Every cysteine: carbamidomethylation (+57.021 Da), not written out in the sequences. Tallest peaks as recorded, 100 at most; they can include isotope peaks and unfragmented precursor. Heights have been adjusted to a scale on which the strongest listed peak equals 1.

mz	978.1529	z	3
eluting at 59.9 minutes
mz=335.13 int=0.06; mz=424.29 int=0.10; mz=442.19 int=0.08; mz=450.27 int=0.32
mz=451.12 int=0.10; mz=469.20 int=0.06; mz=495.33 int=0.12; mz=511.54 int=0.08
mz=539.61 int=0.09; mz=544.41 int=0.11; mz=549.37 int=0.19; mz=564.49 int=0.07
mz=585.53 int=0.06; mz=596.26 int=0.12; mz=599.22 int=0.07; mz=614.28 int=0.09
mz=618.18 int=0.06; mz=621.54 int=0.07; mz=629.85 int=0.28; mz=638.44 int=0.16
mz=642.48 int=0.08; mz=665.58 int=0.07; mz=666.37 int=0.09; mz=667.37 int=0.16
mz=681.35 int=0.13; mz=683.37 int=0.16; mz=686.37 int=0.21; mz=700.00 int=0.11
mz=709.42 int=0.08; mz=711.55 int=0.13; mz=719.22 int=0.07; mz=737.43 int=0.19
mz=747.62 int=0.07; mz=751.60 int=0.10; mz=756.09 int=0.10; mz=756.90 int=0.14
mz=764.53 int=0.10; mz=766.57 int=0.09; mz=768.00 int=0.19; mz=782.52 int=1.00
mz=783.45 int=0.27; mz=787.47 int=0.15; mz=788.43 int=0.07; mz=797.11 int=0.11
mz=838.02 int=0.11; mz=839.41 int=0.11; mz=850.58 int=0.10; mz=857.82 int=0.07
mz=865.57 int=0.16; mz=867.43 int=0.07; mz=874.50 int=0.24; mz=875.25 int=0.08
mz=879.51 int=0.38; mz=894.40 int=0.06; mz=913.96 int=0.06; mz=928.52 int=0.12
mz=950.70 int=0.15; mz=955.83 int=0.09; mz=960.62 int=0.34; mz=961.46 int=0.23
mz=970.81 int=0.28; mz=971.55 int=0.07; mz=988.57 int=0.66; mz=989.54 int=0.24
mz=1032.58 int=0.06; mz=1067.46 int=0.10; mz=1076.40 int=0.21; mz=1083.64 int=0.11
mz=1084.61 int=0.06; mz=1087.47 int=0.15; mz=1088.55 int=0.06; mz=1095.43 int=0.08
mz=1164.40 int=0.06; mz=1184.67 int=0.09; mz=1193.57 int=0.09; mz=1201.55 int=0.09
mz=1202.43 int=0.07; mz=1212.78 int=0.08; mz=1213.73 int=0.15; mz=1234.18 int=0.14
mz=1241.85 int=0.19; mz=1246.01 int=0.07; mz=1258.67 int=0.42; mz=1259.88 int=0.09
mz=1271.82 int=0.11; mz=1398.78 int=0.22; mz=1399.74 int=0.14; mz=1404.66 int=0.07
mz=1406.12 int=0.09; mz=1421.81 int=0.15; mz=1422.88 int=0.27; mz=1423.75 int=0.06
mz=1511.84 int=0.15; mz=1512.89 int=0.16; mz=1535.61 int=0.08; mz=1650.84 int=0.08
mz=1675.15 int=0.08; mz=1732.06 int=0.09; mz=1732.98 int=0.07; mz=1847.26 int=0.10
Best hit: RLGVIGAN(deam)GMIEADIYGNVNSTHVMGSR, confident, 98%
Formula: C123H202N38O41S2; Observed mass: 2931.437 Da
Peak assignments: 450.27 is y4; 451.12 is y4 isotope; 511.54 is a5; 544.41 is y10^2+; 549.37 is y5; 629.85 is y12^2+; 642.48 is b13^2+; 667.37 is b7; 686.37 is y6; 700.00 is b14^2+; 711.55 is y13^2+; 747.62 is b15-18^2+; 756.90 is b15^2+; 764.53 is b8-18; 768.00 is y14^2+; 782.52 is b8; 783.45 is b8 isotope; 787.47 is y7; 788.43 is y7 isotope; 838.02 is b16^2+; 839.41 is b9; 874.50 is y8; 971.55 is y9-17; 988.57 is y9; 989.54 is y9 isotope; 1076.40 is y20^2+; 1083.64 is b11; 1084.61 is b11 isotope; 1087.47 is y10; 1088.55 is y10 isotope; 1184.67 is y11-17 or a12; 1201.55 is y11; 1202.43 is y11 isotope; 1212.78 is b12; 1258.67 is y12; 1398.78 is b14; 1399.74 is b14 isotope; 1404.66 is y13-17; 1421.81 is y13; 1511.84 is b15; 1512.89 is b15 isotope; 1732.06 is b17; 1732.98 is b17 isotope

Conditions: Sample origin: Cutibacterium granulosum DSM 20700. Digested with trypsin. Run on Orbitrap Fusion Lumos, fragmented with CID. Expect fragment mass errors of up to 0.5 m/z.